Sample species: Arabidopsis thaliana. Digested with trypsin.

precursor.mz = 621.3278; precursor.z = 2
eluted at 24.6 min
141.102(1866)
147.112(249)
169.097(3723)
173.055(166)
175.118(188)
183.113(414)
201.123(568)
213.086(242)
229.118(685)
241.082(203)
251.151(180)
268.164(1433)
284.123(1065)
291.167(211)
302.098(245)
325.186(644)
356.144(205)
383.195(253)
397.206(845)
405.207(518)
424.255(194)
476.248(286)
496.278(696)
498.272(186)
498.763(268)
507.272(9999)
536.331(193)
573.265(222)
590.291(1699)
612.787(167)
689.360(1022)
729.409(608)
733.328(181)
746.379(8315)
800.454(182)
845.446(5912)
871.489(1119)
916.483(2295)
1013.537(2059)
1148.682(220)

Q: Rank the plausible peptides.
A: LDPAVGVNANSGK
Match confidence: almost certain, 99%
Other candidates: none in contention

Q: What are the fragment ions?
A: 141.102 -> int(PA-CO) | 147.112 -> y1 | 169.097 -> int(PA) | 201.123 -> a2 | 213.086 -> int(DP) | 229.118 -> b2 | 268.164 -> int(PAV) | 284.123 -> int(DPA) | 291.167 -> y3 | 325.186 -> int(PAVG) | 383.195 -> int(DPAV) | 397.206 -> b4 | 405.207 -> y4 | 424.255 -> int(PAVGV) | 476.248 -> y5 | 496.278 -> b5 | 498.272 -> y11-H2O²⁺ | 498.763 -> y11-NH3²⁺ | 507.272 -> y11²⁺ | 573.265 -> y6-NH3 | 590.291 -> y6 | 689.360 -> y7 | 746.379 -> y8 | 845.446 -> y9 | 916.483 -> y10 | 1013.537 -> y11

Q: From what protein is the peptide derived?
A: (thale cress) hypothetical protein (AT9943_LOCUS5158, A0A7G2E802), residues 1284 to 1296; it is shared, with other genes numbering 5.

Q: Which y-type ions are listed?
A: y1, y3, y4, y5, y6, y7, y8, y9, y10 and y11.